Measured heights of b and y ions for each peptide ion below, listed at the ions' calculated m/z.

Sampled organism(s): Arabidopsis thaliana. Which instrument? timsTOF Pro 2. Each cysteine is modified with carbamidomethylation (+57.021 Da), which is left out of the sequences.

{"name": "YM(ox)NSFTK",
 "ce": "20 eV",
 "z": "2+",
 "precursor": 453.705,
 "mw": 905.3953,
 "mz_values": [248.160, 482.261, 596.304, 743.339, 395.229, 659.249],
 "intensity_values": [100, 82, 79, 78, 53, 37],
 "ion": ["y2+", "y4+", "y5+", "y6+", "y3+", "b5+"]}

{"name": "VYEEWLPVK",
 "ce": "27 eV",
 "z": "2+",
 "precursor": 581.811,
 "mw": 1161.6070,
 "mz_values": [456.318, 343.234, 1063.546, 642.397, 771.440, 392.182, 900.483, 521.224],
 "intensity_values": [100, 73, 62, 61, 54, 51, 51, 47],
 "ion": ["y4+", "y3+", "y8+", "y5+", "y6+", "b3+", "y7+", "b4+"]}

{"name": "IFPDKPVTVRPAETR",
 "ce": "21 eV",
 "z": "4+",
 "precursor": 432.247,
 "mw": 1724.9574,
 "mz_values": [563.322, 465.262, 627.370, 684.883, 573.299, 514.796],
 "intensity_values": [100, 82, 53, 51, 47, 36],
 "ion": ["y10++", "y8++", "y11++", "y12++", "y5+", "y9++"]}

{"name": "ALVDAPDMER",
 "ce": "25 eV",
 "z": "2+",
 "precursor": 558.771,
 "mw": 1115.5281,
 "mz_values": [718.319, 647.282, 435.202, 284.197, 399.224, 833.346, 470.261, 932.414],
 "intensity_values": [100, 97, 96, 95, 95, 90, 85, 75],
 "ion": ["y6+", "y5+", "y3+", "b3+", "b4+", "y7+", "b5+", "y8+"]}

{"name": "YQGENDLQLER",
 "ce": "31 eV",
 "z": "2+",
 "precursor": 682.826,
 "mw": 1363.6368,
 "mz_values": [1073.522, 707.263, 292.129, 545.304, 592.236, 820.347, 417.246, 773.415, 887.458, 658.388, 478.193, 1016.501, 1201.581],
 "intensity_values": [100, 96, 95, 86, 84, 81, 79, 78, 75, 72, 62, 47, 32],
 "ion": ["y9+", "b6+", "b2+", "y4+", "b5+", "b7+", "y3+", "y6+", "y7+", "y5+", "b4+", "y8+", "y10+"]}

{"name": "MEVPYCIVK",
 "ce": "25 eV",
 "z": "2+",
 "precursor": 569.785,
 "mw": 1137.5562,
 "mz_values": [779.412, 682.359, 261.090, 1007.523, 878.480, 519.296, 360.159],
 "intensity_values": [100, 63, 36, 34, 30, 26, 21],
 "ion": ["y6+", "y5+", "b2+", "y8+", "y7+", "y4+", "b3+"]}

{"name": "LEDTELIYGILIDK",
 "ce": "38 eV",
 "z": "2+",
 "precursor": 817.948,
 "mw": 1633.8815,
 "mz_values": [701.335, 358.161, 658.413, 934.561, 588.251, 1047.645, 488.308, 1392.762, 1176.688, 375.224, 1034.504, 977.483, 821.477, 459.209, 601.392],
 "intensity_values": [100, 88, 70, 58, 58, 49, 45, 42, 41, 38, 36, 30, 27, 26, 24],
 "ion": ["b6+", "b3+", "y6+", "y8+", "b5+", "y9+", "y4+", "y12+", "y10+", "y3+", "b9+", "b8+", "y7+", "b4+", "y5+"]}

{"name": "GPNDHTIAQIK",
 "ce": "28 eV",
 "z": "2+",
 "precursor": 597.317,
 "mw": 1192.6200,
 "mz_values": [260.197, 934.438, 810.483, 521.210, 572.377, 673.424, 384.151],
 "intensity_values": [100, 62, 58, 57, 36, 35, 15],
 "ion": ["y2+", "b9+", "y7+", "b5+", "y5+", "y6+", "b4+"]}

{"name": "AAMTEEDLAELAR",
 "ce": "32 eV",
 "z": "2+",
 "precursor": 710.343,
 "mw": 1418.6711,
 "mz_values": [559.320, 1045.516, 504.212, 672.404, 488.283, 1146.564, 787.431, 916.473],
 "intensity_values": [100, 95, 70, 62, 57, 57, 56, 22],
 "ion": ["y5+", "y9+", "b5+", "y6+", "y4+", "y10+", "y7+", "y8+"]}

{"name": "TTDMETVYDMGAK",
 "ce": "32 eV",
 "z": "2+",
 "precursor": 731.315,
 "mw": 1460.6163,
 "mz_values": [884.418, 783.371, 941.392, 318.130, 521.239, 1144.501, 1259.528, 578.213, 1013.461, 684.302],
 "intensity_values": [100, 92, 89, 88, 80, 79, 71, 66, 42, 27],
 "ion": ["y8+", "y7+", "b8+", "b3+", "y5+", "y10+", "y11+", "b5+", "y9+", "y6+"]}

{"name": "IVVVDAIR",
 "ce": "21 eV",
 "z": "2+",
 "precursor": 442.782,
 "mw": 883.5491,
 "mz_values": [672.404, 359.240, 573.336, 213.160, 474.267, 771.472],
 "intensity_values": [100, 89, 88, 69, 59, 37],
 "ion": ["y6+", "y3+", "y5+", "b2+", "y4+", "y7+"]}